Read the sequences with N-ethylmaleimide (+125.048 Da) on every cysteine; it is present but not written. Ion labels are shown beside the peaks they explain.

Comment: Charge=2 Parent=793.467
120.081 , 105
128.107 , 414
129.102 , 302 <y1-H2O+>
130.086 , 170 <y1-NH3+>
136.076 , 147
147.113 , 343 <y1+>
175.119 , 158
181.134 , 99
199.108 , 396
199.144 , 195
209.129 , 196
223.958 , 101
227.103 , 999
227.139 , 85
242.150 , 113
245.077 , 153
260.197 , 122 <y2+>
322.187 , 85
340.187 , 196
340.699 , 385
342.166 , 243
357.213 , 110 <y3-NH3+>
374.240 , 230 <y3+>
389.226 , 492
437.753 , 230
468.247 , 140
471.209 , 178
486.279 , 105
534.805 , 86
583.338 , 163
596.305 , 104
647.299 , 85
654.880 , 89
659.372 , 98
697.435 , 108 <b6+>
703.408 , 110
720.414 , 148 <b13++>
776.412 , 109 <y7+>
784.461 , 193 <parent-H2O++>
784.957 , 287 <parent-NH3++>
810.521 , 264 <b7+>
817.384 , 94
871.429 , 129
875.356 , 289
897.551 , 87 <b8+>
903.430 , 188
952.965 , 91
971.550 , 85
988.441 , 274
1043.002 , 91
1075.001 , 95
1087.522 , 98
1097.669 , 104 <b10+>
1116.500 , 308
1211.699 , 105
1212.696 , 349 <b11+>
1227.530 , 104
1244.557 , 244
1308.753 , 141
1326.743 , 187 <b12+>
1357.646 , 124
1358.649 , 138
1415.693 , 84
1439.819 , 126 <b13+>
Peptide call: RIVSQLISSLDNLK
ID confidence: confident, 99%
Next best: n/a
Modifications: none
Elemental formula: C69H124N20O22
Intensity explained: 27%
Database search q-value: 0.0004
Protein match: Smallminded, isoform A (smid, Q9VS62)
Organism: Drosophila melanogaster
Precursor neutral mass: 1584.919 Da
Stretches of unproven order: R1-L6, S9-L10

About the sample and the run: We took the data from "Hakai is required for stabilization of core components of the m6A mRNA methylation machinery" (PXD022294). The sample material stems from Drosophila melanogaster. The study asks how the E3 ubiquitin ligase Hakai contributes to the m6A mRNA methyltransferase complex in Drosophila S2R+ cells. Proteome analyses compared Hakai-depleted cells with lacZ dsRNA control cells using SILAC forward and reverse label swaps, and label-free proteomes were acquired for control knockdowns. Sample details: strain: S2R+; material: cells; genotype: control knockdown (lacZ dsRNA). The sample was digested using trypsin. Run on Q Exactive Plus, fragmented with HCD.